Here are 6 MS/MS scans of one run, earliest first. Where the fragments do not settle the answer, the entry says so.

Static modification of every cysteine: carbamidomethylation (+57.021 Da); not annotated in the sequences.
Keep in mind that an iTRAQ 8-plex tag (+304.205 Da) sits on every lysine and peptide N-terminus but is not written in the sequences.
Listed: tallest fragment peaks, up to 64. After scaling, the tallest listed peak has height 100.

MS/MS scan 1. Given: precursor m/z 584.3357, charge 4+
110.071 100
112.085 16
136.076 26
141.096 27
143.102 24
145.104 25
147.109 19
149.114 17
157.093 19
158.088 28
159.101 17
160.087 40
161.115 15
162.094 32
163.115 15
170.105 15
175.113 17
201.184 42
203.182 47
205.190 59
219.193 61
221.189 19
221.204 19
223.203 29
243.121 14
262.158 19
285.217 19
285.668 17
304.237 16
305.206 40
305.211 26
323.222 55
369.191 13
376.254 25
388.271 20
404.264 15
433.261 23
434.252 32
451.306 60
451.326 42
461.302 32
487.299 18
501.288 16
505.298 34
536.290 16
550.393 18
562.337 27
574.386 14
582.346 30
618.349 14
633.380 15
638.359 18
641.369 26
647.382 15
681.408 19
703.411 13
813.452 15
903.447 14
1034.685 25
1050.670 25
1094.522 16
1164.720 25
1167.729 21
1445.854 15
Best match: EAIKNEMNVM[Oxidation]VK
Confidence: 55%
Other contenders: EAIKNEM[Oxidation]NVMVK (30%)
The peaks do not settle the modification site.
Observed mass: 2333.314 Da
Matched peaks for the leading candidate: 451.33 (y_1+), 550.39 (y_2+), 434.25 (b_1+), 505.30 (b_2+), 1050.67 (b_4+), 1164.72 (b_5+), 647.38 (b_6++), 305.21 (tag ion)

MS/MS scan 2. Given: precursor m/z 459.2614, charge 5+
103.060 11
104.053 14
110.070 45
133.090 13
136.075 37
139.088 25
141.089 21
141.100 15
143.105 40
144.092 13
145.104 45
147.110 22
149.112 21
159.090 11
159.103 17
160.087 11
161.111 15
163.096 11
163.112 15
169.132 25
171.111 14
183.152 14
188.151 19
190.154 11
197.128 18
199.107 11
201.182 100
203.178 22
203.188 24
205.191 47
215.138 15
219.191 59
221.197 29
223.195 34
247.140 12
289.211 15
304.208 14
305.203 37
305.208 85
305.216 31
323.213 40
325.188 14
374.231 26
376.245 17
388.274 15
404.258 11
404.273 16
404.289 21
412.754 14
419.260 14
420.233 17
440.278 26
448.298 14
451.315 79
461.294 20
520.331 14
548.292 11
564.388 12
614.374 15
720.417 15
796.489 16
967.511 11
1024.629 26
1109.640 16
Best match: SKAELMEISEDK
Confidence: 90%
Other contenders: none
Error: -4.6 ppm; Bond coverage: 3 of 11; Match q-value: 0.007; Observed mass: 2291.271 Da
Matched peaks: 451.32 (y_1+), 448.30 (b_3++), 1024.63 (b_4+), 404.26 (b_2-NH3++), 104.05 (imm M)

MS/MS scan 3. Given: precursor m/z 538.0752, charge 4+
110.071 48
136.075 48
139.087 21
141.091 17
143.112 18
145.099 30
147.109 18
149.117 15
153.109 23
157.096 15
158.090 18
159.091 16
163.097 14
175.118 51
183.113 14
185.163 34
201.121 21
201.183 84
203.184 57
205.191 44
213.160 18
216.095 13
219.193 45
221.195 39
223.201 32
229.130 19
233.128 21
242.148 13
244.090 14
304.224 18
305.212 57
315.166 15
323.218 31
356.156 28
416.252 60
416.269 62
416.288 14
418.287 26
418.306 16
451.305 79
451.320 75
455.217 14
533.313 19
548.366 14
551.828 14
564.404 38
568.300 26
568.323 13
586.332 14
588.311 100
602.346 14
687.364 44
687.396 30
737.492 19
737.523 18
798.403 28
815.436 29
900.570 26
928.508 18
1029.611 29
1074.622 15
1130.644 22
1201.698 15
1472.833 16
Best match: KYETVQDILK
Confidence: 90%
Other contenders: none
Error: -9.5 ppm; Bond coverage: 7 of 9; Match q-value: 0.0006; Observed mass: 2148.272 Da
Matched peaks: 451.32 (y_1+), 564.40 (y_2+), 737.52 (b_1+), 900.57 (b_2+), 1029.61 (b_3+), 1130.64 (b_4+), 1472.83 (b_7+), 136.08 (imm Y), 305.21 (tag ion)

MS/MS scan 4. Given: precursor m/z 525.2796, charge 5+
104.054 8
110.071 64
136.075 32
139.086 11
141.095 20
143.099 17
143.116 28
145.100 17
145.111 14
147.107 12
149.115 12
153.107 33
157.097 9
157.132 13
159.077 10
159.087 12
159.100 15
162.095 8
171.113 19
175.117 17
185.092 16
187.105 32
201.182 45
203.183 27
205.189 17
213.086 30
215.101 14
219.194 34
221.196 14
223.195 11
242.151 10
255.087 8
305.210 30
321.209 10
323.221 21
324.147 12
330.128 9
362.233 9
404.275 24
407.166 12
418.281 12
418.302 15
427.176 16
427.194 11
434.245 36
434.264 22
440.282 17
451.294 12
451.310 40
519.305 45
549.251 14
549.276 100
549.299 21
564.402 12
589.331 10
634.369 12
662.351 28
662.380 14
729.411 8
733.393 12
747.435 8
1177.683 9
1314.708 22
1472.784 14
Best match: VDVDAPDVDVHGPDWHLK
Confidence: 90%
Other contenders: none
Error: -3.2 ppm; Bond coverage: 5 of 17; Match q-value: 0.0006; Observed mass: 2621.362 Da
Matched peaks: 451.31 (y_1+), 564.40 (y_2+), 404.28 (b_1+), 519.31 (b_2+), 733.39 (b_4+), 110.07 (imm H), 159.09 (imm W), 305.21 (tag ion)

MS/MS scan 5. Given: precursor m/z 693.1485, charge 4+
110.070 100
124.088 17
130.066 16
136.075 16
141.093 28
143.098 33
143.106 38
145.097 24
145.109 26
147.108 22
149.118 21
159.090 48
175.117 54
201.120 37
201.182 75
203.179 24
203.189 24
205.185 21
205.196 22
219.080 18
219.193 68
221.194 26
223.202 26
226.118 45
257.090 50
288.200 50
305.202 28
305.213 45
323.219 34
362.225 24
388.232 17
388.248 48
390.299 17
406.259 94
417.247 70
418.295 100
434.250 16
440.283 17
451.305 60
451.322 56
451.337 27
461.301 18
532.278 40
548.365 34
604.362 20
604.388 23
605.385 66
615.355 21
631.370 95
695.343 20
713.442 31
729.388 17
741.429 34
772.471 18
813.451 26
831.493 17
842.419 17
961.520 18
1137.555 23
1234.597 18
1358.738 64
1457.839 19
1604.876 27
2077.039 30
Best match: TPQISMSDIDLNLKGPK
Confidence: 90%
Other contenders: none
Error: -8.1 ppm; Bond coverage: 6 of 16; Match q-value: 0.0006; Observed mass: 2768.565 Da
Matched peaks: 451.32 (y_1+), 548.37 (y_2+), 605.39 (y_3+), 406.26 (b_1+), 631.37 (b_3+), 831.49 (b_5+), 305.21 (tag ion)

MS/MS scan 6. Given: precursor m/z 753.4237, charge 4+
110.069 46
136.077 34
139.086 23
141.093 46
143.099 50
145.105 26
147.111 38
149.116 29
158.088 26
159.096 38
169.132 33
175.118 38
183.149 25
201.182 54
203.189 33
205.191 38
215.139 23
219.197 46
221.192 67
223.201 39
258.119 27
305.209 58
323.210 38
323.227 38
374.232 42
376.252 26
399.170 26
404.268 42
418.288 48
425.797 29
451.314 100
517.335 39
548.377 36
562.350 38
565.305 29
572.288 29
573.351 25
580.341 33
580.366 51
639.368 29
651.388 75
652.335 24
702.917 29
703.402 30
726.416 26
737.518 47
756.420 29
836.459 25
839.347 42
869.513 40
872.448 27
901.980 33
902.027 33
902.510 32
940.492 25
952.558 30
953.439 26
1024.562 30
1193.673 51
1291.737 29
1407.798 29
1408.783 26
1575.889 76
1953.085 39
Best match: LNKDDPIGNINLAMEIAEK
Confidence: 90%
Other contenders: none
Error: -9.3 ppm; Bond coverage: 8 of 18; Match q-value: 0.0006; Observed mass: 3009.666 Da
Matched peaks: 451.31 (y_1+), 580.37 (y_2+), 651.39 (y_3+), 1024.56 (y_6+), 1291.74 (b_6+), 702.92 (b_7++), 1575.89 (b_9+), 902.03 (b_11++), 562.35 (y_2-H2O+), 374.23 (y_4-NH3++), 305.21 (tag ion)

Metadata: The sample material stems from Felis catus. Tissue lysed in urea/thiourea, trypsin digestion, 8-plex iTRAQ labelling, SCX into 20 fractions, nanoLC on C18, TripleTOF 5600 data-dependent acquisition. Sample details: time: 7 days post-infection. For digestion, trypsin was used. Mass spectrometer used: TripleTOF 5600.